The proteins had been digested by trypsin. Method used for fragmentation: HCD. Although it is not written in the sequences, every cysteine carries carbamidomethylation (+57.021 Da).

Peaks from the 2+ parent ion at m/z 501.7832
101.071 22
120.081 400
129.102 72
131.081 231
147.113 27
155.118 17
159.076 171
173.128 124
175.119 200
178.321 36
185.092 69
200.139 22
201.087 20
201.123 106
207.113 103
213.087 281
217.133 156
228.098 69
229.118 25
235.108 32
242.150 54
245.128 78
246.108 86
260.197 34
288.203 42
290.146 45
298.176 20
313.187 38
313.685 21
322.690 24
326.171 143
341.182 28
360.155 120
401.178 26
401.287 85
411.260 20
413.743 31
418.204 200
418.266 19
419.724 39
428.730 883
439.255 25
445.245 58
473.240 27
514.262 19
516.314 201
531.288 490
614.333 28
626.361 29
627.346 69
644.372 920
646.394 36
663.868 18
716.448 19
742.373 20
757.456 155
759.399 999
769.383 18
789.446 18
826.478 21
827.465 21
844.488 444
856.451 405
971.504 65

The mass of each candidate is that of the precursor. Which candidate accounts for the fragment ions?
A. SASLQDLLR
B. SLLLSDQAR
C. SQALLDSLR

A.

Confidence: 0.99
Marked peaks:
175.119 y1
288.203 y2
401.287 y3
516.314 y4
644.372 y5
322.690 y5^2
757.456 y6
844.488 y7
159.076 b2
246.108 b3
626.361 y5-18
627.346 y5-17
313.685 y5-18^2
826.478 y7-18
827.465 y7-17
413.743 y7-18^2
228.098 b3-18
341.182 b4-18
131.081 a2
101.071 Imm-Q